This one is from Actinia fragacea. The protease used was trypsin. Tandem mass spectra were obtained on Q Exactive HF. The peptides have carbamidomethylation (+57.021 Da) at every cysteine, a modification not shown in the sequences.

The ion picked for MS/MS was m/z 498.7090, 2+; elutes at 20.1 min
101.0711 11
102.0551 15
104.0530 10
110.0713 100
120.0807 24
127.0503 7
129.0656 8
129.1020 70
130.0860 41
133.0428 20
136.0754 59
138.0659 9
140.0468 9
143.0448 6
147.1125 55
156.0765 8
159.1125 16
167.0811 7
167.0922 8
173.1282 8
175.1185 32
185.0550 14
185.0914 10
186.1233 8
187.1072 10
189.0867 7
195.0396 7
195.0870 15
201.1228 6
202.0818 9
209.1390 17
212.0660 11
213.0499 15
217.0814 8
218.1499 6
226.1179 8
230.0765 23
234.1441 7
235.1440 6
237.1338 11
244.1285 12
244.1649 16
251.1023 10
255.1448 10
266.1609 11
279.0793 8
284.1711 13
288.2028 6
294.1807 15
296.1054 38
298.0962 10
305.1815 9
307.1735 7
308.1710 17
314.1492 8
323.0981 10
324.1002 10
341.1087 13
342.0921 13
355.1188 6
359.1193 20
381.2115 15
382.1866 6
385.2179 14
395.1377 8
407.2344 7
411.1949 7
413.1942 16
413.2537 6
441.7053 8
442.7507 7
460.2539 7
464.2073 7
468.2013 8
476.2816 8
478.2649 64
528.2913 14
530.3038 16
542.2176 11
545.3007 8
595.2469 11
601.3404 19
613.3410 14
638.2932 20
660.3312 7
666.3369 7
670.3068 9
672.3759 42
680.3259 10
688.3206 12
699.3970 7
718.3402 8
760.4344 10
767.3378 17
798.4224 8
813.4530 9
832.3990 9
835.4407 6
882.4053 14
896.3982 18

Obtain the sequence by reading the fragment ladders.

The precursor sits at m/z 498.7090 with charge 2+, so the neutral mass is 995.403 Da.

We read the y series from the C-terminus, starting from water plus a proton (19.018):
y1 147.1125: +128.0947 = K
y2 294.1807: +147.0682 = F
y3 381.2115: +87.0308 = S
y4 478.2649: +97.0534 = P
y5 638.2932: +160.0283 = C(+57.02)
y6 767.3378: +129.0446 = E
Taking the last y ion from MH+ leaves 229.07 = possibly D + N

Start at 1.007 (a proton) and follow the b series from the N-terminus:
b2 230.0765: +229.0692 = possibly D + N
b3 359.1193: +129.0428 = E

The steps fix {229.0692}ECPSFK, where a mass stands for residues that they leave open.

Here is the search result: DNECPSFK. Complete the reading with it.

The gap of 229.0692 is DN, calculated 229.070.
The whole peptide comes to 995.402 Da, against 995.403 measured.

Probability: 0.99
Peak labels: 147.1125 (y(1)); 294.1807 (y(2)); 381.2115 (y(3)); 478.2649 (y(4)); 638.2932 (y(5)); 767.3378 (y(6)); 230.0765 (b(2)); 359.1193 (b(3)); 129.1020 (y(1)-18); 130.0860 (y(1)-17); 460.2539 (y(4)-18); 212.0660 (b(2)-18); 213.0499 (b(2)-17); 341.1087 (b(3)-18); 342.0921 (b(3)-17); 202.0818 (a(2)); 102.0551 (Imm-E); 120.0807 (Imm-F); 133.0428 (Imm-C(cam))